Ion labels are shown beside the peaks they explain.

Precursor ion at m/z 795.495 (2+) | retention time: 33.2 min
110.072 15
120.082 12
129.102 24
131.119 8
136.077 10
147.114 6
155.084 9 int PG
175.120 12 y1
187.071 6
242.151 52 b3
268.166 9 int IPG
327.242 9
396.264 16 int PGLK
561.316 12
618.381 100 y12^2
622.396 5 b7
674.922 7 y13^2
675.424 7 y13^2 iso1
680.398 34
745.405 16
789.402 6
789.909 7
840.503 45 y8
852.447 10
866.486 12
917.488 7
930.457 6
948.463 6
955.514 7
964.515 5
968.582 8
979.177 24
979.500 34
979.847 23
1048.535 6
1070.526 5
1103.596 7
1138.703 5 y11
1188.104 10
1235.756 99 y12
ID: AGLIPGLKPALEAALR (90%)
Modifications: none
Formula: C73H128N20O19
Backbone bonds with an ion: 6 of 15
Organism: Acididesulfobacillus acetoxydans
Observed mass: 1588.975 Da

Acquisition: This sample is of Acididesulfobacillus acetoxydans origin. The protease used was trypsin. The spectra come from Orbitrap Exploris 480, and fragmentation was by HCD.